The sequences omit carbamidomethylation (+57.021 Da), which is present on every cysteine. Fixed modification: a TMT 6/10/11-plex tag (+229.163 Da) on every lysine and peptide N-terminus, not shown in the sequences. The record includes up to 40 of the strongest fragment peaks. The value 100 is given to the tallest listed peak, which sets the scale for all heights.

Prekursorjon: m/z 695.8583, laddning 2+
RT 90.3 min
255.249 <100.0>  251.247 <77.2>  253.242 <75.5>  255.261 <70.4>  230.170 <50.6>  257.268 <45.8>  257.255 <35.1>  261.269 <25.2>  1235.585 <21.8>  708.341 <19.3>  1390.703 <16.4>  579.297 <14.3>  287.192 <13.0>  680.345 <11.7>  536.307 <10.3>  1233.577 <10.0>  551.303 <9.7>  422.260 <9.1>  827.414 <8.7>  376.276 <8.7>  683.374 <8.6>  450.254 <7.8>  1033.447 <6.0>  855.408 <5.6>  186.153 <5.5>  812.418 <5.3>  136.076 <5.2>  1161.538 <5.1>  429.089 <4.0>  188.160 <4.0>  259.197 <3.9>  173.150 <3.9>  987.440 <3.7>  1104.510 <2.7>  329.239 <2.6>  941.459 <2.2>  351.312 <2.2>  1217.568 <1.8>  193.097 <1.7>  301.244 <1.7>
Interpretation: GYEEFCK, confident
PTMs: only the fixed ones; Explained intensity: 29%; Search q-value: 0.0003; Observed mass: 1389.702 Da
Marked peaks: 376.276 y1 | 536.307 y2 | 683.374 y3 | 812.418 y4 | 941.459 y5 | 287.192 b1 | 450.254 b2 | 579.297 b3 | 708.341 b4 | 855.408 b5 | 259.197 a1 | 422.260 a2 | 551.303 a3 | 680.345 a4 | 827.414 a5 | 1390.703 precursor | 136.076 imm(Y) | 230.170 cleaved tag

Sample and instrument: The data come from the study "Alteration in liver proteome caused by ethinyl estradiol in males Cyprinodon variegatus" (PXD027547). The sample was obtained from Cyprinodon variegatus. The sample: run type: fraction series; material: liver; sex: male; TMT mix: 5 ethinyl estradiol 100 ng/L pools and 5 solvent control (DMSO) pools; time: 7 days exposure. The proteins were cleaved with trypsin. Instrument used: LTQ Orbitrap Elite.